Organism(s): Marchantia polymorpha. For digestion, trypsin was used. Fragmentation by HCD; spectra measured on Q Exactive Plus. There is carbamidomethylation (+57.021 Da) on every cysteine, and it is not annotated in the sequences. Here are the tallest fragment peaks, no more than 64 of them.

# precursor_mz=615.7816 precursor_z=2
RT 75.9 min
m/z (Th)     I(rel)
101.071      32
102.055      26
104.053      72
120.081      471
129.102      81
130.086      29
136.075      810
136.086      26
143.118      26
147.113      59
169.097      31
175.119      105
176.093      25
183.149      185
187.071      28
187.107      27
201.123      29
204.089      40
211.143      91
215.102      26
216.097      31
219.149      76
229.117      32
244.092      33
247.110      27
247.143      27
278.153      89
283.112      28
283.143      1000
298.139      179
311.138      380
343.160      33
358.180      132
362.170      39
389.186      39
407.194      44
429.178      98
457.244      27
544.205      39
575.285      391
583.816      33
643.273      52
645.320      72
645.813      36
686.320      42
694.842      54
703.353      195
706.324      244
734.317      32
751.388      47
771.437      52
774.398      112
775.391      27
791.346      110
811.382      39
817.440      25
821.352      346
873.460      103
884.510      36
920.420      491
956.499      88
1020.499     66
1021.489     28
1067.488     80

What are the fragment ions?
147.11 -> y1, 278.15 -> y2, 407.19 -> y3, 575.29 -> y5, 706.32 -> y6, 821.35 -> y7, 920.42 -> y8, 1067.49 -> y9, 311.14 -> b2, 129.10 -> y1-H2O, 130.09 -> y1-NH3, 389.19 -> y3-H2O, 283.14 -> a2, 169.10 -> internal PA, 187.11 -> internal VD-CO, 215.10 -> internal VD, 219.15 -> internal FV-CO, 247.14 -> internal FV, 298.14 -> internal PAE, 362.17 -> internal FVD, 429.18 -> internal MPAE, 102.06 -> immonium E, 104.05 -> immonium M, 120.08 -> immonium F, 136.08 -> immonium Y

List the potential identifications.
YFVDMPAEMK
Assignment confidence: confident

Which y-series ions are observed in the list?
y1, y2, y3, y5, y6, y7, y8 and y9.